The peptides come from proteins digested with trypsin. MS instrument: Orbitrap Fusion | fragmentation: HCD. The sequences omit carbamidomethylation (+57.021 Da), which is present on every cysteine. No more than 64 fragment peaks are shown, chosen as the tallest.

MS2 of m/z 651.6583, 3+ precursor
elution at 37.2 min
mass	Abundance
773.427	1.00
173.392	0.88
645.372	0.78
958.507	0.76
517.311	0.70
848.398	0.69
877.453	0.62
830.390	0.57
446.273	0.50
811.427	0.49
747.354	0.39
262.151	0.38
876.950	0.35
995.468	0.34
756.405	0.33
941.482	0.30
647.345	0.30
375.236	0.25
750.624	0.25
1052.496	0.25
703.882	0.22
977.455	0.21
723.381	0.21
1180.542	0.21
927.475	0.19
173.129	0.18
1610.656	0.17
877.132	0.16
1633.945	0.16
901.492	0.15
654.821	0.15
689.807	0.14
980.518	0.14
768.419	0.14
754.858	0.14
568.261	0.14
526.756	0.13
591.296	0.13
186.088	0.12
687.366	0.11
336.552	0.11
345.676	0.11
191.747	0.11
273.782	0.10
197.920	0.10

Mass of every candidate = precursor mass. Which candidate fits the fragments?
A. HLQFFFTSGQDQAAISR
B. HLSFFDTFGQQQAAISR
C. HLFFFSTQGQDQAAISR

Option B. Counting the matched b and y ions gives 5 for A, 13 for B and 5 for C.

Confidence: 0.99
Fragment matches: y7+ = 773.43; y6+ = 645.37; y9+ = 958.51; y5+ = 517.31; b7+ = 848.40; b7-H2O+ = 830.39; y4+ = 446.27; b6+ = 747.35; y2+ = 262.15; b8+ = 995.47; y7-NH3+ = 756.41; y9-NH3+ = 941.48; y3+ = 375.24; b9+ = 1052.50; b8-H2O+ = 977.46; b10+ = 1180.54; y8+ = 901.49; int(GQ) = 186.09